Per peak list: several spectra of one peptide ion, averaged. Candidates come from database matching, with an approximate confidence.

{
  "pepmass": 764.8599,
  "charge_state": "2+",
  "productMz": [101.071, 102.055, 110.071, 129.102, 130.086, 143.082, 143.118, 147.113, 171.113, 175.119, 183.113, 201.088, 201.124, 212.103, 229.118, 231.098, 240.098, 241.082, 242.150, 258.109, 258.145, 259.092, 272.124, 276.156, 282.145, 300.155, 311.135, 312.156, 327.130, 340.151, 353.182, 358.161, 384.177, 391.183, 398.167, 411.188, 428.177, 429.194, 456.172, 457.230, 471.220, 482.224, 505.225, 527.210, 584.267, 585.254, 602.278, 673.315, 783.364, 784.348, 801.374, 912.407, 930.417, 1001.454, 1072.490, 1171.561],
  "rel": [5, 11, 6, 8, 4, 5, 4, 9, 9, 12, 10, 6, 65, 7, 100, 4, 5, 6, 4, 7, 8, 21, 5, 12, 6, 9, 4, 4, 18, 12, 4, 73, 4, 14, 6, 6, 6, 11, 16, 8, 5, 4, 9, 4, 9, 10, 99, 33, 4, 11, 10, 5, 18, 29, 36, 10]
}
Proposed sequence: VEEVAAEQAPNDEK 99%
Formula: C63H101N17O27
Theoretical neutral mass: 1527.7053 Da
Share of listed intensity explained: 92%
Bond coverage: 12 of 13
Protein: Uncharacterized protein YffS (yffS, P76550)
Protein positions: 144-157
Organism: Escherichia coli
Annotated peaks: {"229.12": "b2", "602.28": "y5", "358.16": "b3", "201.12": "a2", "1072.49": "y10", "673.32": "y6", "1001.45": "y9", "259.09": "int. EE", "930.42": "y8", "327.13": "int. PND", "456.17": "int. PNDE", "391.18": "y3", "340.15": "b3-H2O", "276.16": "y2", "784.35": "y7-NH3", "102.06": "immonium E", "429.19": "int. EEVA", "1171.56": "y11", "801.37": "y7", "585.25": "y5-NH3", "584.27": "y5-H2O", "147.11": "y1", "171.11": "int. VA", "300.16": "int. EVA", "505.23": "y4", "258.15": "y2-H2O", "457.23": "b4", "129.10": "y1-H2O", "212.10": "int. PN", "258.11": "int. EQ", "282.15": "int. EVA-H2O", "201.09": "int. AE", "241.08": "int. EE-H2O", "398.17": "int. APND", "272.12": "int. AAE", "143.08": "int. AA", "101.07": "immonium Q", "912.41": "y8-H2O", "240.10": "int. EQ-H2O", "242.15": "int. VAA", "231.10": "int. EE-CO", "143.12": "int. VA-CO", "783.36": "y7-H2O", "130.09": "y1-NH3"}

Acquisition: Sample origin: Escherichia coli. Method used for fragmentation: HCD.